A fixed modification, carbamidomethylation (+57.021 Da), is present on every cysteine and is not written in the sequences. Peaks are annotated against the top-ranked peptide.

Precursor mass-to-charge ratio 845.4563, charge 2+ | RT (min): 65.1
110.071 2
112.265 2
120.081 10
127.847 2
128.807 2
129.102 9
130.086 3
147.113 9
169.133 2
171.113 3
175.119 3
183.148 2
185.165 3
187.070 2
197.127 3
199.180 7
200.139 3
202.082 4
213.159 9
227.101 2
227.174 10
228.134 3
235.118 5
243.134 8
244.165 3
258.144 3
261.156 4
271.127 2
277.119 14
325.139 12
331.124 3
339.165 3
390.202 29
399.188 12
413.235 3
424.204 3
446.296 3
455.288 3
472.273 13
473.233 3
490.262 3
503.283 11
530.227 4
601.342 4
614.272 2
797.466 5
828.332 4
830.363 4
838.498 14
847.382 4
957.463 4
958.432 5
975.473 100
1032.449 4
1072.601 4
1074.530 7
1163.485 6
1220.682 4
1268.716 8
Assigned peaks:
| m/z | ion |
|---|---|
| 147.113 | y1 +K |
| 261.156 | y2 +N |
| 490.262 | y4 +QT |
| 975.473 | y9 |
| 1074.530 | y10 +V |
| 227.174 | b2 +LL |
| 503.283 | b4 +FE |
| 129.102 | y1-H2O |
| 130.086 | y1-NH3 |
| 473.233 | y4-NH3 |
| 957.463 | y9-H2O |
| 958.432 | y9-NH3 |
| 199.180 | a2 |
| 169.133 | int. VP-CO |
| 185.165 | int. LV-CO |
| 197.127 | int. VP |
| 213.159 | int. LV |
| 243.134 | int. EL |
| 277.119 | int. FE |
| 390.202 | int. LFE |
| 614.272 | int. PGTTEQ |
| 120.081 | immonium F |
Possible sequences:
1) LLFELVPGTTEQTNK, probability 99%
Modified residues: none; Formula: C76H124N18O25; Theoretical neutral mass: 1688.8985 Da; Precursor error: -0.3 ppm; Intensity explained: 62%; Cleavages seen: 7 of 14; Measured neutral mass: 1688.898 Da; Residues the ladder does not order: F3-E4, P7-E11, Q12-T13

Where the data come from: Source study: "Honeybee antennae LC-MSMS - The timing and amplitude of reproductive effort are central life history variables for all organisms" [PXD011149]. Origin (species): Apis mellifera. Digestion of the proteins employed trypsin. Acquisition instrument: Q Exactive.